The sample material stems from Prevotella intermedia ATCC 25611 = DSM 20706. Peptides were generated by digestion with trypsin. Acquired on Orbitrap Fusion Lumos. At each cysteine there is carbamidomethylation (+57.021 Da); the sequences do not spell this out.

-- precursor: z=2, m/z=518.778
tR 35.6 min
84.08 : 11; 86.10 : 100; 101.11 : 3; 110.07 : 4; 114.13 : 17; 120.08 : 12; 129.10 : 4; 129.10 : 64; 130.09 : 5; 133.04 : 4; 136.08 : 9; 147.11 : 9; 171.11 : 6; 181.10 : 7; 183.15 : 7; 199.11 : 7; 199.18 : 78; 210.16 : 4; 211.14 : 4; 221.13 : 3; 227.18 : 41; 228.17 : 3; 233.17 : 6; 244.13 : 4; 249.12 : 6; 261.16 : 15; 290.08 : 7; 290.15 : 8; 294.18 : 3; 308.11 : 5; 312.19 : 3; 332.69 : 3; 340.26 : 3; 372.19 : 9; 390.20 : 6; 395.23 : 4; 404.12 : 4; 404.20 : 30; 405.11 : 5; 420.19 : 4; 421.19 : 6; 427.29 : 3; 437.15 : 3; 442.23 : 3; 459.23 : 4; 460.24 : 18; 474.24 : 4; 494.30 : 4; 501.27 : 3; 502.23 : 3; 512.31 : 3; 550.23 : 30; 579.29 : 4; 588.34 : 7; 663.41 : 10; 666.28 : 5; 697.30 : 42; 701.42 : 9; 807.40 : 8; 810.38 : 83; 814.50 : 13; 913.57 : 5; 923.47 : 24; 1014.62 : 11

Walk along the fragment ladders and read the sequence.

For the precursor at m/z 518.778 in charge state 2+, the neutral mass is 1035.541 Da.

y series (read from the C-terminus; start 19.018, water plus a proton):
y1 147.11: +128.09 = K
y2 261.16: +114.05 = N
y3 390.20: +129.04 = E
y4 550.23: +160.03 = C(+57.02)
y5 697.30: +147.07 = F
y6 810.38: +113.08 = L/I
y7 923.47: +113.09 = L/I
How far from the last y ion to MH+? 113.08 = L/I

From a start of one proton (1.007), the b ions read from the N-terminal end:
b2 227.18: +226.17 = a gap consistent with L/I + L/I
b3 340.26: +113.08 = L/I

Matched to ILLFCENK, 1035.542 Da calc. The steps do not tell L from I, so the letters chosen there are not shown by the ladders.

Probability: 99%
Assigned peaks: immonium K-NH3 at 84.08, immonium L/I at 86.10, immonium K at 101.11, immonium F at 120.08, y1-H2O at 129.10, y1-NH3 at 130.09, immonium C(cam) at 133.04, y1 at 147.11, a2 at 199.18, b2 at 227.18, y2-NH3 at 244.13, y2 at 261.16, int(CE) at 290.08, int(FC) at 308.11, b3 at 340.26, y3-H2O at 372.19, y3 at 390.20, int(CEN) at 404.12, int(LFC) at 421.19, int(FCE) at 437.15, y4 at 550.23, y5 at 697.30, y6 at 810.38, y7 at 923.47